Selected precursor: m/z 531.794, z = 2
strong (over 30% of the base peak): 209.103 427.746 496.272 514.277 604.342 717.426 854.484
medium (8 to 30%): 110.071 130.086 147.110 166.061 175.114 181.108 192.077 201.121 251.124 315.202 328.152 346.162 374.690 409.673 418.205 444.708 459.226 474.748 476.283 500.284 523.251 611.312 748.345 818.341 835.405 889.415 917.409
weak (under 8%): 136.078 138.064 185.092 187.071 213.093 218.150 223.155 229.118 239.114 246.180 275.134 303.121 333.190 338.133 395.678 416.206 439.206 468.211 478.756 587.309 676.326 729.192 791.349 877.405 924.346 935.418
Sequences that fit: {"AHHLQSTIR": "99%"}
Mods: none
Intensity explained: 52%
Neutral mass: 1061.573 Da
Residues the ladder does not order: S6-R9
Peak identities:
476.28,y(4)
604.34,y(5)
717.43,y(6)
854.48,y(7)
427.75,y(7)^2
496.27,y(8)^2
209.10,b(2)
346.16,b(3)
587.31,b(5)
328.15,b(3)-H2O
181.11,a(2)
110.07,imm. H

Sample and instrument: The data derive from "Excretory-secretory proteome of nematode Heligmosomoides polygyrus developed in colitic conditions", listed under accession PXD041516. Material from Heligmosomoides polygyrus bakeri was analysed. Sample details: material: excretory-secretory products; time: L4 stage (6 days post infection). Proteins were subjected to digestion with trypsin. Acquired on LTQ Orbitrap Elite.